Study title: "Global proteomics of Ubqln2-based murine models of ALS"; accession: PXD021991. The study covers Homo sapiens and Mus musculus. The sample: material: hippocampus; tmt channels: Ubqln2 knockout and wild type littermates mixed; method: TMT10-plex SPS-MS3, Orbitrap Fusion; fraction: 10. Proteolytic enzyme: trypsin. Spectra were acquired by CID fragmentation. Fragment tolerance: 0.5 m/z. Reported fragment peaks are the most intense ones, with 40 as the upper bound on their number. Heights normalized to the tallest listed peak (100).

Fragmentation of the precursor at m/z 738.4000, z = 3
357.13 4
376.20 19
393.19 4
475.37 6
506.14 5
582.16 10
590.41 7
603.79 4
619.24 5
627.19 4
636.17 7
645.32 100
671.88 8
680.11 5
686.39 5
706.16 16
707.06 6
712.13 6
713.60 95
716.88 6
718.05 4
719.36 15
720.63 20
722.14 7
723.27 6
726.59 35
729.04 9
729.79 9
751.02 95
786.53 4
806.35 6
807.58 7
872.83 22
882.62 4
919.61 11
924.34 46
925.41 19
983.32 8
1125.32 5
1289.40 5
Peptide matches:
#1 (+229.16)-NQQIPNPPTSTSEDVK(+229.16) (prob. 0.99)
Modifications: a TMT 6/10/11-plex tag on the N-terminus and a TMT 6/10/11-plex tag on K16
Elemental formula: C89[13C]8H159N23[15N]2O33
Mass error: +1.8 ppm
Bond coverage: 8 of 15
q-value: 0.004
Source protein: LIM and calponin homology domains-containing protein 1 (Limch1, Q3UH68)
Protein positions: 942-957
Species: Mus musculus
Observed mass: 2212.178 Da
What each peak is:
357.13 4 ?
376.20 19 y1
393.19 4 ?
475.37 6 y2
506.14 5 ?
582.16 10 b3-H2O
590.41 7 y3
603.79 4 ?
619.24 5 ?
627.19 4 ?
636.17 7 ?
645.32 100 y10 2+
671.88 8 ?
680.11 5 ?
686.39 5 ?
706.16 16 ?
707.06 6 ?
712.13 6 ?
713.60 95 b4
716.88 6 ?
718.05 4 ?
719.36 15 y4
720.63 20 ?
722.14 7 ?
723.27 6 ?
726.59 35 ?
729.04 9 ?
729.79 9 ?
751.02 95 y12 2+
786.53 4 ?
806.35 6 y5
807.58 7 y13 2+
872.83 22 ?
882.62 4 ?
919.61 11 b15 2+
924.34 46 b6
925.41 19 b6 isotope
983.32 8 ?
1125.32 5 ?
1289.40 5 ?